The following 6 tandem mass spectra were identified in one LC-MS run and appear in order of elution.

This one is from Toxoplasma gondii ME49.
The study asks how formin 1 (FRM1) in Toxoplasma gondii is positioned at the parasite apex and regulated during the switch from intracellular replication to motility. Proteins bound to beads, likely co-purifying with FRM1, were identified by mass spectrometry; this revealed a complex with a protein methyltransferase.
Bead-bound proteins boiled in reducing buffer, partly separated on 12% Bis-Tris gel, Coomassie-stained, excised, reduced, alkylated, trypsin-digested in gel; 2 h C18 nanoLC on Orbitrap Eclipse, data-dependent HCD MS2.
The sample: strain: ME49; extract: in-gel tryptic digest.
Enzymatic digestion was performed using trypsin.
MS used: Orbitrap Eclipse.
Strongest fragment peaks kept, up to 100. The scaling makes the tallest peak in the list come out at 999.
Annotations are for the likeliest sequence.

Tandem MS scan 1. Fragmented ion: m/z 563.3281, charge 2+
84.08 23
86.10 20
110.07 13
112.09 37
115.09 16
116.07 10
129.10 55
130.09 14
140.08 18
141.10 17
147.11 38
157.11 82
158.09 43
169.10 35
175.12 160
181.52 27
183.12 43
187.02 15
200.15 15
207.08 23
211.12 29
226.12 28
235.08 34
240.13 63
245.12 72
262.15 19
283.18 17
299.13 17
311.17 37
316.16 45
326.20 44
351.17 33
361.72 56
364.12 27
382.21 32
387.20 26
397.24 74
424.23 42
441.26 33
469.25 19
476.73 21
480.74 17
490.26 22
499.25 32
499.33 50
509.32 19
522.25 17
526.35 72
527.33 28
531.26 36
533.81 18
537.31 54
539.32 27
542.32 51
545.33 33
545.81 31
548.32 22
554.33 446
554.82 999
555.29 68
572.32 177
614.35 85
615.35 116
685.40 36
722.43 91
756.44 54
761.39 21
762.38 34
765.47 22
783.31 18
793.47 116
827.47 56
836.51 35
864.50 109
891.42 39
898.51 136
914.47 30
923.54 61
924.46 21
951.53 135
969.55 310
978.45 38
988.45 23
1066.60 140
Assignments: imm. L/I = 86.10, imm. R-NH3 = 112.09, PA-CO internal = 141.10, y(1)-H2O = 157.11, y(1)-NH3 = 158.09, PA internal = 169.10, y(1) = 175.12, a(2) = 200.15, b(2)-NH3 = 211.12, PAA internal = 240.13, y(2)-NH3 = 245.12, y(2) = 262.15, PAAA internal = 311.17, y(3)-NH3 = 316.16, b(7)++ = 326.20, b(8)++ = 361.72, y(4)-NH3 = 387.20, b(9)++ = 397.24, b(5)-NH3 = 424.23, b(5) = 441.26, b(6)-NH3 = 537.31, parent-NH3++ = 554.82, y(6)-NH3 = 555.29, y(6) = 572.32, y(7) = 685.40, b(8) = 722.43, y(8) = 756.44, a(9) = 765.47, b(9) = 793.47, y(9) = 827.47, a(10) = 836.51, b(10) = 864.50, y(10) = 898.51, a(11) = 923.54, b(11) = 951.53, y(11) = 969.55
Likeliest peptide: RAAAAIPAAASR (prob. 0.99)

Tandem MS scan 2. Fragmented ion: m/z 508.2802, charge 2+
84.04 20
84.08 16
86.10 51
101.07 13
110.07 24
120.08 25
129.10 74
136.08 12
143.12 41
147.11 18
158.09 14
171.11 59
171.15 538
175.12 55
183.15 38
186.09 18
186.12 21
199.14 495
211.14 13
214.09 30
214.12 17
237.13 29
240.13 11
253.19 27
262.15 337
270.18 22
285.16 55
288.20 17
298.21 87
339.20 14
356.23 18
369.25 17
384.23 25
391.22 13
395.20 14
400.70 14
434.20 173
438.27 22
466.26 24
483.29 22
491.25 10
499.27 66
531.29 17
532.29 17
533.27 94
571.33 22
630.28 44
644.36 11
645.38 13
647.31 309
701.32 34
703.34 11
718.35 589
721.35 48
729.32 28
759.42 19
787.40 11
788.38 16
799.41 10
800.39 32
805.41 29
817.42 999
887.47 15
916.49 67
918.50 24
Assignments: VA-CO internal = 143.12, y(1)-NH3 = 158.09, VA internal = 171.11, a(2) = 171.15, y(1) = 175.12, AN internal = 186.09, NV-CO internal = 186.12, b(2) = 199.14, NV internal = 214.12, y(2) = 262.15, VVA internal = 270.18, VAN internal = 285.16, b(3) = 298.21, b(4) = 369.25, VVAN internal = 384.23, y(8)-NH3++ = 400.70, y(4) = 434.20, b(5)-NH3 = 466.26, b(5) = 483.29, y(5) = 533.27, y(6)-NH3 = 630.28, y(6) = 647.31, y(7)-NH3 = 701.32, y(7) = 718.35, y(8)-H2O = 799.41, y(8)-NH3 = 800.39, y(8) = 817.42, y(9) = 916.49
Likeliest peptide: VVVANVGDSR (prob. 0.99)

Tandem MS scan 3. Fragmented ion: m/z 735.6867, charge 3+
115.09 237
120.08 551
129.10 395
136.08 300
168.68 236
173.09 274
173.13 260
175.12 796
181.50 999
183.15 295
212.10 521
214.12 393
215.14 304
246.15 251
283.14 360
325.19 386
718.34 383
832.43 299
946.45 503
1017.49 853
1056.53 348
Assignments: a(2) = 115.09, y(1) = 175.12, b(3) = 214.12, y(2) = 246.15, y(6) = 718.34, y(8) = 946.45, y(9) = 1017.49
Likeliest peptide: AAAVSAASVC[+57.0215]AGTAADLDDELAR (prob. 0.90)

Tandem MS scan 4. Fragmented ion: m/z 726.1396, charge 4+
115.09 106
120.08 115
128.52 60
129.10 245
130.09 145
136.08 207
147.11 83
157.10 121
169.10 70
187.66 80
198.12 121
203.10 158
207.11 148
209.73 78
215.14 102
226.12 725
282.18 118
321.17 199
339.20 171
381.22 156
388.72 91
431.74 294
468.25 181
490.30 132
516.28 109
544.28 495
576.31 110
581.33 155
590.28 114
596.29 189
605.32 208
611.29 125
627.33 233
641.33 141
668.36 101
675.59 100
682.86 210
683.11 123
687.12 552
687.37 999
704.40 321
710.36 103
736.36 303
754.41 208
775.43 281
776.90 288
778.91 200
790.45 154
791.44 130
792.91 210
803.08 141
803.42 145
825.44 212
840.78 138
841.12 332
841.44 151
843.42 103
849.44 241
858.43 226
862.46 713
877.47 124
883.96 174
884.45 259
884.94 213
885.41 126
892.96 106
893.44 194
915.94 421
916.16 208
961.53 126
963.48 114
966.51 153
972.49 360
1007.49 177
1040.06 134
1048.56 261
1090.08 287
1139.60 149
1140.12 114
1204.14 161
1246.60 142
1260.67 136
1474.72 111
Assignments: imm. F = 120.08, a(2) = 129.10, y(1)-NH3 = 130.09, y(1) = 147.11, b(2) = 157.10, PQI internal = 339.20, y(9)++ = 431.74, PQIE internal = 468.25, y(5) = 490.30, y(11)-NH3++ = 516.28, y(12)++ = 581.33, y(6) = 605.32, PQIEVT internal = 668.36, y(26)++++ = 687.12, y(7)-NH3 = 687.37, y(7) = 704.40, y(8) = 775.43, b(14)-H2O++ = 776.90, y(23)+++ = 803.08, y(24)+++ = 840.78, y(24)+++ M+1 = 841.12, y(9) = 862.46, y(10) = 961.53, y(11) = 1048.56, y(21)++ = 1090.08, y(22)++ = 1139.60, b(22)-H2O++ = 1140.12, y(23)++ = 1204.14, y(24)++ = 1260.67
Likeliest peptide: GVPQIEVTFDVDRNGILSVSAVDKGTGK (prob. 0.99)

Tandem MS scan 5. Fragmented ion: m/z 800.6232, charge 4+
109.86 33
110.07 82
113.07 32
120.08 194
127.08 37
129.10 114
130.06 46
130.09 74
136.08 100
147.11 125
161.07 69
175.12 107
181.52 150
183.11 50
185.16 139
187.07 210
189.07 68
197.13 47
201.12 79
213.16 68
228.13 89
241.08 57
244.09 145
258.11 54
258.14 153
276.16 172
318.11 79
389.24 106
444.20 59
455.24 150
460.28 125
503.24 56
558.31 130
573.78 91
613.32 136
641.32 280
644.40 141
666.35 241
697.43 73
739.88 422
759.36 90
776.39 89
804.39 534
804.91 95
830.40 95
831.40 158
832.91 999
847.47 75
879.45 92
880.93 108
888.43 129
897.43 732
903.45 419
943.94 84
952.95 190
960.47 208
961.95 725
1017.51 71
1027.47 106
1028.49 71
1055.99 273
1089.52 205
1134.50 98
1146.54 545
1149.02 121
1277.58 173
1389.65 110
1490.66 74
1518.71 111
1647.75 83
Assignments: imm. H = 110.07, imm. F = 120.08, y(1)-H2O = 129.10, y(1)-NH3 = 130.09, imm. Y = 136.08, y(1) = 147.11, GM-CO internal = 161.07, GE internal = 187.07, GM internal = 189.07, GEG internal = 244.09, y(2)-H2O = 258.14, y(2) = 276.16, EGM internal = 318.11, y(3) = 389.24, b(4) = 455.24, y(4) = 460.28, y(10)++ = 558.31, b(10)++ = 573.78, a(5) = 613.32, b(5) = 641.32, y(6) = 644.40, y(12)++ = 666.35, y(13)++ = 739.88, a(6) = 776.39, b(6) = 804.39, y(15)++ = 832.91, y(16)-H2O++ = 888.43, y(16)++ = 897.43, b(7) = 903.45, y(17)-H2O++ = 952.95, b(8) = 960.47, y(17)++ = 961.95, y(18)++ = 1027.47, y(19)++ = 1055.99, b(9) = 1089.52, b(10) = 1146.54, y(21)++ = 1149.02, b(11) = 1277.58
Likeliest peptide: AFVHWYVGEGMEEGEFSEAREDLAALEK (prob. 0.99)

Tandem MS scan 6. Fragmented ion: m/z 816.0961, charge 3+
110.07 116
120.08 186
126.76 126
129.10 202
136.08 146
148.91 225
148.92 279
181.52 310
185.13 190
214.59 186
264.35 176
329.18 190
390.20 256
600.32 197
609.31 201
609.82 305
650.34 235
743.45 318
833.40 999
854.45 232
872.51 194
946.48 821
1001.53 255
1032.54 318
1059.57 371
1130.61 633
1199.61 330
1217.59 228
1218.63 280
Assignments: y(1)-H2O = 129.10, AI internal = 185.13, SQL internal = 329.18, y(3) = 390.20, b(10)++ = 609.31, b(11)-NH3++ = 650.34, b(6) = 743.45, y(7) = 833.40, b(7) = 872.51, y(8) = 946.48, b(8) = 1001.53, y(9) = 1059.57, y(10) = 1130.61, b(10)-H2O = 1199.61, b(10) = 1217.59
Likeliest peptide: KLM[+15.9949]QLLEEDTVAILDSQLNEK (prob. 0.90)